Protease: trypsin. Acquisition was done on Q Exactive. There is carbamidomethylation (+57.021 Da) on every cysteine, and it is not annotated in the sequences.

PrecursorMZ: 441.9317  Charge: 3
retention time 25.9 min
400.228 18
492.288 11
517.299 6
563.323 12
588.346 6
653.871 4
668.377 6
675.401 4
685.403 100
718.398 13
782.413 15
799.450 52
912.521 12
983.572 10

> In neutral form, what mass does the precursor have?
Using (m/z − 1.00728) × 3, the mass is 1322.773 Da.

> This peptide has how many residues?
Peptide length = 13 residues.

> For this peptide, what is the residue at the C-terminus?
Arginine (R).

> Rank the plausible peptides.
VVAAALNPVDAKR
P(correct): 0.99
Could also be: none close

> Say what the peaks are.
| m/z | ion |
|---|---|
| 588.346 | y5 |
| 685.403 | y6 |
| 799.450 | y7 |
| 400.228 | y7^2 |
| 912.521 | y8 |
| 983.572 | y9 |
| 492.288 | y9^2 |
| 563.323 | y11^2 |
| 668.377 | y6-NH3 |
| 782.413 | y7-NH3 |

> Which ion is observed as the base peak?
m/z 685.403 is assigned as y6, that is, the last 6 residues (PVDAKR), charge 1+.